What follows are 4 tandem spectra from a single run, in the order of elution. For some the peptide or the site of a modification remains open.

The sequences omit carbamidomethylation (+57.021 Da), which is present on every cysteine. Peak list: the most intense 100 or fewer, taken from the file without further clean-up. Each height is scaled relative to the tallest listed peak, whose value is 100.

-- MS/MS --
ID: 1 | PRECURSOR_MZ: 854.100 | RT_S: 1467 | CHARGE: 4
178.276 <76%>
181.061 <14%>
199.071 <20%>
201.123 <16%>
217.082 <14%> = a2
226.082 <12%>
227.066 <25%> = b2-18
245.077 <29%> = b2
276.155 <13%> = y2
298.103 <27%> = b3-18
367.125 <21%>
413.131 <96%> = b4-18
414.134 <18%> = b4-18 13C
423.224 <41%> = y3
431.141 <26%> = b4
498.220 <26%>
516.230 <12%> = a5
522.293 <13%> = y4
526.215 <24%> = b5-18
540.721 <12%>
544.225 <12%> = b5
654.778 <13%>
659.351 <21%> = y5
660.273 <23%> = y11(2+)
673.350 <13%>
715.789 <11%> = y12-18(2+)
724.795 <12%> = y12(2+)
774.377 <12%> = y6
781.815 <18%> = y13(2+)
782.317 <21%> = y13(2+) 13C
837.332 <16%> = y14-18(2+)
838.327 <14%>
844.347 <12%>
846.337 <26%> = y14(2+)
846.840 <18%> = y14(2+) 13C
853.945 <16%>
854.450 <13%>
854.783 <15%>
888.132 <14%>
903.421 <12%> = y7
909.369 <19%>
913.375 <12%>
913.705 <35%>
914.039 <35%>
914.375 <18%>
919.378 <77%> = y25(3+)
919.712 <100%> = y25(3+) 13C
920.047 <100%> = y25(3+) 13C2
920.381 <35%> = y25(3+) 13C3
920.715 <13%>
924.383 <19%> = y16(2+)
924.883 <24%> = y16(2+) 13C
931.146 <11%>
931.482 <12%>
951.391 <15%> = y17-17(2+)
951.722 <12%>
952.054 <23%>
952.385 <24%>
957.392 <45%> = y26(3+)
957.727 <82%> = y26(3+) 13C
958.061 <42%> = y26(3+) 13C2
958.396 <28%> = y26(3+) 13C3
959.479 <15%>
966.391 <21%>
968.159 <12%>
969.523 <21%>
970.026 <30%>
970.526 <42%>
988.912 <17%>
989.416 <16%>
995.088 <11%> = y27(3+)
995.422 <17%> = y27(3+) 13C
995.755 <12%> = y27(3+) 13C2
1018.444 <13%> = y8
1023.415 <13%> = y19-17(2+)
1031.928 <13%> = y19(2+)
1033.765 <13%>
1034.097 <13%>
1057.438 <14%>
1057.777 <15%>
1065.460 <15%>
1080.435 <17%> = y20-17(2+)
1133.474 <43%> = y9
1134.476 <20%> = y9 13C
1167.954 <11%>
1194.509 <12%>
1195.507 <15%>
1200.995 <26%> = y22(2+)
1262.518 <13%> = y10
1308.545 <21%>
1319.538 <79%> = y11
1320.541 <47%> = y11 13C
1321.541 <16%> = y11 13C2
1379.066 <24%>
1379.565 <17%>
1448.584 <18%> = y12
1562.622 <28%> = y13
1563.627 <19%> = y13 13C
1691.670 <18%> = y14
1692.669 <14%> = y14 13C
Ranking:
1) EDADINPEEHSNSGAGVENEGEDDEDHVFEK	99%
Monoisotopic mass: 3412.3723 Da
Protein's organism: Saccharomyces cerevisiae

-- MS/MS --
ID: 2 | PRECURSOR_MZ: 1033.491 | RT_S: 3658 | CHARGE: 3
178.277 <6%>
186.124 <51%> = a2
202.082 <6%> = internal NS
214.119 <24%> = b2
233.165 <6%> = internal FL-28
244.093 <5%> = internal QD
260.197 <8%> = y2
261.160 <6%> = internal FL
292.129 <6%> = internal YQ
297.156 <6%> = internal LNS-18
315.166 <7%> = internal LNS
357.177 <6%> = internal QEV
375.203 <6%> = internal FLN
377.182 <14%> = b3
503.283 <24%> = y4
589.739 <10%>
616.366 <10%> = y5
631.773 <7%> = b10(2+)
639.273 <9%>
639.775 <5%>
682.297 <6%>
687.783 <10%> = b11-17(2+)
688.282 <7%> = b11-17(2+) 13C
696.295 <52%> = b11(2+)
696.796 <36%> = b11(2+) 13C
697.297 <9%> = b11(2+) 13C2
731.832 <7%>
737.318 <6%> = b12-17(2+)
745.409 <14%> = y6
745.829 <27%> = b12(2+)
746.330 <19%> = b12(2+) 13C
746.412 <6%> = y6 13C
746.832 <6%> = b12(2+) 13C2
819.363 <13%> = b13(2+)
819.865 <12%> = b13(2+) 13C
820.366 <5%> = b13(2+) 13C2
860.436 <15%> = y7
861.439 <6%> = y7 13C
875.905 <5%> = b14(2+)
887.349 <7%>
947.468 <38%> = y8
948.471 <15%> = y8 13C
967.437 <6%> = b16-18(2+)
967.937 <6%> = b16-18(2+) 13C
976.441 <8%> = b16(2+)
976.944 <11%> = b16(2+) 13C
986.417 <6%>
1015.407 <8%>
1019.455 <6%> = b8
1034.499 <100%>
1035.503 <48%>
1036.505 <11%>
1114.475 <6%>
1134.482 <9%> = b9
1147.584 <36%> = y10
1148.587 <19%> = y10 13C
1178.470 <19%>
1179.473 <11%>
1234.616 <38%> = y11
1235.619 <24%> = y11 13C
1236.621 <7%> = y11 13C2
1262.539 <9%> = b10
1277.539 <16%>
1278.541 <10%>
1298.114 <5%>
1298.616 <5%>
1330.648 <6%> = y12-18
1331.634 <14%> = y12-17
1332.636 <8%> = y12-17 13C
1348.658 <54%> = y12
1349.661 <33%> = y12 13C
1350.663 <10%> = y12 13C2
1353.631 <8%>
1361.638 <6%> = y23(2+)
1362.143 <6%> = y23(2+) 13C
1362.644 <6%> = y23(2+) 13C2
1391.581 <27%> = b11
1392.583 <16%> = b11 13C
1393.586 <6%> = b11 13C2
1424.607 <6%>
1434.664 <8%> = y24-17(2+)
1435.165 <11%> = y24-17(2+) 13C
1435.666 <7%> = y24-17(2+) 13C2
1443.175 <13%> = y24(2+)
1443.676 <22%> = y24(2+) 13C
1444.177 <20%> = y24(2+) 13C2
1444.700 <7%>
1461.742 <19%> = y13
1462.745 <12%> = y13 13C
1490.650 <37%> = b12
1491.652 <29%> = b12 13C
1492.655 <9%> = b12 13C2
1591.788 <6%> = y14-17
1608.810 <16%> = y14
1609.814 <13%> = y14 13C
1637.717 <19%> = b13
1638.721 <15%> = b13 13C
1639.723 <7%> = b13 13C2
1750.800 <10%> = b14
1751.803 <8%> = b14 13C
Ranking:
1) NVYQDNERDQEVFLNSLSSDEINELK	99%
Monoisotopic mass: 3097.4476 Da
Protein's organism: Saccharomyces cerevisiae

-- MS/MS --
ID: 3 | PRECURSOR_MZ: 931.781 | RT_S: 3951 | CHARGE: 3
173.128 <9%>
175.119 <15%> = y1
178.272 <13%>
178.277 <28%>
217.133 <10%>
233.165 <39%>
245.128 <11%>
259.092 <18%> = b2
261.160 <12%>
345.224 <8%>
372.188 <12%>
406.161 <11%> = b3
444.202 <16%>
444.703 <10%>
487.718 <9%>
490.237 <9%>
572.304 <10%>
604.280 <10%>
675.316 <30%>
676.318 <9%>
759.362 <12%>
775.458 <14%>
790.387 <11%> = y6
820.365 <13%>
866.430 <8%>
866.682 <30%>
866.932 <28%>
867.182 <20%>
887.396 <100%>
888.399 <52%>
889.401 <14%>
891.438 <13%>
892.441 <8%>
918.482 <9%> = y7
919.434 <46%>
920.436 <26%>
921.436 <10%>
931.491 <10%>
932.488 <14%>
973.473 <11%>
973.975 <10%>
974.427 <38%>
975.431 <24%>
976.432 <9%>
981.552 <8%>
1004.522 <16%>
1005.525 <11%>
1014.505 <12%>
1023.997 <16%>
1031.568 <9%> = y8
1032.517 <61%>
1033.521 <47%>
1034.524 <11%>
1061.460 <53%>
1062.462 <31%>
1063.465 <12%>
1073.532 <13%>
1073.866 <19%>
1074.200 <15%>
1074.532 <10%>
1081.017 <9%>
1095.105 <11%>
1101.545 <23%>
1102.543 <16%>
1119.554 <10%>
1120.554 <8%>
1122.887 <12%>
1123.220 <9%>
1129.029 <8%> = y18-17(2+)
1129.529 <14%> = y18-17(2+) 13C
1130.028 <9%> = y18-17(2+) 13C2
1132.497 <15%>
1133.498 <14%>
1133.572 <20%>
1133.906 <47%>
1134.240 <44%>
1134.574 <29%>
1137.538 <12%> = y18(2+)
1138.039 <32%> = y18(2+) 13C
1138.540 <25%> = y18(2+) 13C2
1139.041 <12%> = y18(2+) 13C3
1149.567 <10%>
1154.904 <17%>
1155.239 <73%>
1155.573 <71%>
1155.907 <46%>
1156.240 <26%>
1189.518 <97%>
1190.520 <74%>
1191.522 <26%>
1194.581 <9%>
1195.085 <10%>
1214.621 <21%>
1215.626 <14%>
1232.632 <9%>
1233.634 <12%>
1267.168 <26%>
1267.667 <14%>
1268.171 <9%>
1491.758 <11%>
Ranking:
1) EEFINNTTDEELYYIKQLNEMR as its M+1 isotope	85%
2) another sequence or form	15%
Monoisotopic mass: 2791.3011 Da
Protein's organism: Saccharomyces cerevisiae

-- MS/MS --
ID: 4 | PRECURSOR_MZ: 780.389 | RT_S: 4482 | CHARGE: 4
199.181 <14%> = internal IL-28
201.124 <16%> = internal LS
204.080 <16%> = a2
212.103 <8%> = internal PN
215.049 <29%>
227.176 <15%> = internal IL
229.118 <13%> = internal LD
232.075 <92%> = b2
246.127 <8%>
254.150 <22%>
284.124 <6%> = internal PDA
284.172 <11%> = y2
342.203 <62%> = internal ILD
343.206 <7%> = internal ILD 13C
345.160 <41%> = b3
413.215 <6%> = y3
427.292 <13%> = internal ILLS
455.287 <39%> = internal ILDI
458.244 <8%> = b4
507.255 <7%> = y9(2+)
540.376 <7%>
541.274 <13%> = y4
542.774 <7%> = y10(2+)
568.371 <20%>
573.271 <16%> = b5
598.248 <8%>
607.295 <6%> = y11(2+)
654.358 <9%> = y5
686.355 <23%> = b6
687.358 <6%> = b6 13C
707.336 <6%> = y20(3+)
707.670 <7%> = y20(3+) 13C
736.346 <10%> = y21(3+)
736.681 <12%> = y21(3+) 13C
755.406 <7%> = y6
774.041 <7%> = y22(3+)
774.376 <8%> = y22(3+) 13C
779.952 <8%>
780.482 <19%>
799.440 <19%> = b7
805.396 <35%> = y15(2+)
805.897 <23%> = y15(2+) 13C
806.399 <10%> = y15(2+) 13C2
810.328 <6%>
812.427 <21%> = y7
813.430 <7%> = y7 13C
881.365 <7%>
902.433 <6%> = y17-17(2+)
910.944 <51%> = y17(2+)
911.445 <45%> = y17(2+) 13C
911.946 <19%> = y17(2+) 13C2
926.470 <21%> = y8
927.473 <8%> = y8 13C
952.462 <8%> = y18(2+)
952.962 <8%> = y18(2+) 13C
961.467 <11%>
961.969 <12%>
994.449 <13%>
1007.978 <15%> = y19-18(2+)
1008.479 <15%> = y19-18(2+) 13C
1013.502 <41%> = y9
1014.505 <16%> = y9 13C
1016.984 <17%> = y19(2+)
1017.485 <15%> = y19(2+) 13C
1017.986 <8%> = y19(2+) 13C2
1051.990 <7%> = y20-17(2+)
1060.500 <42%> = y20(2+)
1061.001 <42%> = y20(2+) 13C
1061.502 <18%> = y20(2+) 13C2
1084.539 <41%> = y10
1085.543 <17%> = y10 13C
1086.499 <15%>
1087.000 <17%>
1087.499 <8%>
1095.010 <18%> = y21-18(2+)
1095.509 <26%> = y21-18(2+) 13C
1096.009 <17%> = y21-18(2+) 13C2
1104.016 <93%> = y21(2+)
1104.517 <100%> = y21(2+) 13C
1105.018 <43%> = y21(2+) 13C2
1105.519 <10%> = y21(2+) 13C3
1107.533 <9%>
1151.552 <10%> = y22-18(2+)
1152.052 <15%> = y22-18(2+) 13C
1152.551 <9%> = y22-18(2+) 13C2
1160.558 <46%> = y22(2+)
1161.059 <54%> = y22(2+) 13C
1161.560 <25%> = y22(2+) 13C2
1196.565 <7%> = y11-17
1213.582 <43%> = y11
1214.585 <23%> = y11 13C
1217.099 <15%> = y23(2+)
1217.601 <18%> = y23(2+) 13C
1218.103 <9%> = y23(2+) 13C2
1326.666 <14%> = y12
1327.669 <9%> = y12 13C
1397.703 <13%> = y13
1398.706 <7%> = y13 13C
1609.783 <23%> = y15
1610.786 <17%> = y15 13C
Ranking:
1) ACILDILLSSET[Dehydrated]PNPDAIEASNGTIQEHK	60%
2) ACILDILLSSE[Dehydrated]TPNPDAIEASNGTIQEHK	25%
3) another sequence or form	15%
These differ only in where the modification sits.
Protein's organism: Saccharomyces cerevisiae

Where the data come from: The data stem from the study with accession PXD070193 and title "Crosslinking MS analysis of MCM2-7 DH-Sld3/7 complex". This one is from Saccharomyces cerevisiae. The protease used was trypsin. Analysis was carried out on Orbitrap Fusion Lumos.